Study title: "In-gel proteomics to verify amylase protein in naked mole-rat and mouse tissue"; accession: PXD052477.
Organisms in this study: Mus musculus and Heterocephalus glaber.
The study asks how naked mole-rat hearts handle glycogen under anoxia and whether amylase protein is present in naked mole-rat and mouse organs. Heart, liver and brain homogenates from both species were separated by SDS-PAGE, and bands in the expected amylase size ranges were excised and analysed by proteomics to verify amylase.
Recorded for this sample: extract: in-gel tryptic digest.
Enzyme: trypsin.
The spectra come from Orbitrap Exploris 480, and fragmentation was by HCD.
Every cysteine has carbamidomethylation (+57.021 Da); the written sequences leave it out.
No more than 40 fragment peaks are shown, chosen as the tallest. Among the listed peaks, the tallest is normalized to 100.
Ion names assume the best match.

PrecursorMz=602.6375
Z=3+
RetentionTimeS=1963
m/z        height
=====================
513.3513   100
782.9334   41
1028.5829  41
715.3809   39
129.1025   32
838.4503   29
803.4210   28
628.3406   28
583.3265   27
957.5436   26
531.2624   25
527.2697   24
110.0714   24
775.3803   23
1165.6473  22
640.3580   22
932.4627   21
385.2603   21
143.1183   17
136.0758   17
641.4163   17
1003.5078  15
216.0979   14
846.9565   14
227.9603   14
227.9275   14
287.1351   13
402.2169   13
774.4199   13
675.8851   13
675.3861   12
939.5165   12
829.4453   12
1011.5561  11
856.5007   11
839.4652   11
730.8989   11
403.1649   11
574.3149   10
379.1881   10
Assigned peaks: 527.2697 (y4), 640.3580 (y5 +I), 803.4210 (y6 +Y), 402.2169 (y6++), 932.4627 (y7 +E), 628.3406 (b6), 775.3803 (b7 +M[Oxidation]), 1003.5078 (b9 +VE), 379.1881 (b7-H2O++), 110.0714 (imm H), 136.0758 (imm Y)
Assignment: RAALSEM[Oxidation]VEYITHNR (prob. 90%)
Modifications: oxidation on M7 | Theoretical neutral mass: 1804.8890 Da | Error: +0.9 ppm | Cleavages seen: 6 of 14 | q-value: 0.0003 | Measured neutral mass: 1804.891 Da
Looks chimeric with: KAAMEALQSQALHATSQQPLRK [z=4] - 513.3513 (y4), 531.2624 (b5), 641.4163 (y5), 715.3809 (b7), 856.5007 (y7), 1165.6473 (y10)